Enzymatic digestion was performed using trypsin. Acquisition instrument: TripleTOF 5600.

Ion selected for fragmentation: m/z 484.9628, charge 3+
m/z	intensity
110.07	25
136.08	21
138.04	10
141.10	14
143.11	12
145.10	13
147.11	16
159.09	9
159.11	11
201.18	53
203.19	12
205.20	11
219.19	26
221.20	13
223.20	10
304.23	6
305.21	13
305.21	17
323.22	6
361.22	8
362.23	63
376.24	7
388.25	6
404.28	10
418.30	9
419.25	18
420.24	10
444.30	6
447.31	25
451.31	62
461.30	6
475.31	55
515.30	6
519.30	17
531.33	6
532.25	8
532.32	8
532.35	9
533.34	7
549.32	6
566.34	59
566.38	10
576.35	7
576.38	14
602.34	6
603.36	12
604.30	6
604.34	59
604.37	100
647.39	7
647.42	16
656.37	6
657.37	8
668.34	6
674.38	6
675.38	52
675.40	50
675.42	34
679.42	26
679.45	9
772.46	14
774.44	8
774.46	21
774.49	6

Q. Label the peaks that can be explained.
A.
- 451.31: y1
- 566.34: y2
- 679.42: y3
- 362.23: b1
- 475.31: b2
- 604.37: b3
- 675.40: b4
- 774.46: b5
- 549.32: y2-NH3
- 657.37: b4-H2O
- 447.31: a2
- 576.35: a3
- 305.21: whole tag

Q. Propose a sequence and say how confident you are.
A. [iTRAQ8plex]-GLEAVLDK[iTRAQ8plex]
Reliability: 99%